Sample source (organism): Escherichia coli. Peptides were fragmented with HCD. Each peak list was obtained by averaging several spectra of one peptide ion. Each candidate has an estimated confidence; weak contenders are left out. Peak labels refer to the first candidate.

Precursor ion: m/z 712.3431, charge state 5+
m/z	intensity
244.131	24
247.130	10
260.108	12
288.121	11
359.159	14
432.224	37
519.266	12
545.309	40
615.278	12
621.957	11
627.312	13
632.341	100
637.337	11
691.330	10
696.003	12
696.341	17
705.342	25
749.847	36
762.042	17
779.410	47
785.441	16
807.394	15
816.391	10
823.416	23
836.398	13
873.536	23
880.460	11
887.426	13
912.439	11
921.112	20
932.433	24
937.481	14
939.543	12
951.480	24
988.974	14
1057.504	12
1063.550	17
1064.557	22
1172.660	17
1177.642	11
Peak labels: {"260.108": "internal QM", "432.224": "y3", "519.266": "b8++", "545.309": "y4", "621.957": "b15+++", "632.341": "y5", "705.342": "b17+++", "749.847": "b12++", "762.042": "b19+++", "779.410": "y6", "785.441": "b6", "816.391": "b20+++", "880.460": "y7", "932.433": "b15++", "937.481": "y8", "988.974": "b16++", "1057.504": "b17++"}
Match: SLREWLHDSQMDLHDIHIGYSSGTFSLQER, probability 0.90
Theoretical neutral mass: 3556.6794 Da
Order not fixed by the main ion series: S1-L6, H7-D8, S9-D12, L13-D15, I18-G19, Q28-R30